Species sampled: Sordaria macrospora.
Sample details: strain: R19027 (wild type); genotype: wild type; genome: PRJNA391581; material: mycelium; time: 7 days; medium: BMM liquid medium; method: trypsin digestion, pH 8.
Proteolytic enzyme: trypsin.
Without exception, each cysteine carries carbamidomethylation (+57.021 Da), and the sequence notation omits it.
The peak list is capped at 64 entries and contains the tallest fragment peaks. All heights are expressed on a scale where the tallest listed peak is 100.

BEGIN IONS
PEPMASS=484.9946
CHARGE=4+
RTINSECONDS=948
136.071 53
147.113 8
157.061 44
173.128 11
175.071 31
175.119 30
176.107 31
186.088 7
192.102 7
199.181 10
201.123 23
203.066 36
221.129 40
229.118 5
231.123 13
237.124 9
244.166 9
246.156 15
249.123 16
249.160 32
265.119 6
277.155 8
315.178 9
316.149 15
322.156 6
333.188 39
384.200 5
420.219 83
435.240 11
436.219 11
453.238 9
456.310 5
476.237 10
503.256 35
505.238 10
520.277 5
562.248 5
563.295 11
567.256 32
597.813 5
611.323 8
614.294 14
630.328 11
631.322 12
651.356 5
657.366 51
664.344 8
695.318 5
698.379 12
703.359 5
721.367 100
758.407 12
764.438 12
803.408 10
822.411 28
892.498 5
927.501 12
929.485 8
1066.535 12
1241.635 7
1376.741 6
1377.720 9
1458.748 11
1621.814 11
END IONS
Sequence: SDLYTVKHGQLQM(+15.99)SSAR
Posterior probability: 99%
PTMs: oxidation on M13 | Elemental formula: C81H133N25O28S | Calculated monoisotopic mass: 1935.9473 Da | Error: +1.0 ppm | Share of listed intensity explained: 43% | Cleavages seen: 10 of 16 | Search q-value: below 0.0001 | Order taken from the database: S1-D2, V6-L11
Ions assigned: a2+ (175.071) | y1+ (175.119) | b2+ (203.066) | y2+ (246.156) | y3-H2O+ (315.178) | b3+ (316.149) | y3+ (333.188) | y4+ (420.219) | y12+++ (453.238) | y5-CH4SO+ (503.256) | b5-H2O+ (562.248) | y5+ (567.256) | y6+ (695.318) | y13-NH3++ (721.367) | y9-CH4SO+ (929.485) | y10-CH4SO+ (1066.535) | y13+ (1458.748) | y14+ (1621.814)